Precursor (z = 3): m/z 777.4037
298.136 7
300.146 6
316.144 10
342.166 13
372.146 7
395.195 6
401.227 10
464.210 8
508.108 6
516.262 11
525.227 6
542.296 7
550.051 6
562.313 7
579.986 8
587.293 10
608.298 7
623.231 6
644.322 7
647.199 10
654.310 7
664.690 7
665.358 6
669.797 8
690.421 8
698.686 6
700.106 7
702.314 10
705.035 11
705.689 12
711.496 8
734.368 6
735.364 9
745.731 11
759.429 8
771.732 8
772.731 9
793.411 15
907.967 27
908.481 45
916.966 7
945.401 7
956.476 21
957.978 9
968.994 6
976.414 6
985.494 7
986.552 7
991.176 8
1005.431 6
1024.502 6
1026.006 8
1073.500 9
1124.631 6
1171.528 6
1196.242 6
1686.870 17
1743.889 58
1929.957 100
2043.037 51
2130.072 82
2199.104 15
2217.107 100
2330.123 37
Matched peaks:
759.43  y6
986.55  y8
562.31  y9(2+)
793.41  y13(2+)
1686.87  y14
1743.89  y15
907.97  y16(2+)
1929.96  y17
2043.04  y18
2130.07  y19
2217.11  y20
516.26  b5
587.29  b6
644.32  b7
957.98  b18(2+)
956.48  y17-H2O(2+)
2199.10  y20-H2O
771.73  p-NH3(3+)
Assignment: ISSLDAGTFDSLHNLETLQLR
Chance of being right: 99%
PTMs: none
Chemical formula: C101H164N28O35
Share of listed intensity explained: 57%
Backbone bonds with an ion: 12 of 20
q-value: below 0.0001
Order not fixed by the main ion series: F9-L12, N14-L15, E16-L18, Q19-R21

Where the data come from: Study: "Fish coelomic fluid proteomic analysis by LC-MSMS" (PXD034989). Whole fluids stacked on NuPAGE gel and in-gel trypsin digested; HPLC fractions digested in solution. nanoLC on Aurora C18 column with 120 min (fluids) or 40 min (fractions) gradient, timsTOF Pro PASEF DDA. The protease used was trypsin. Source instrument: timsTOF Pro.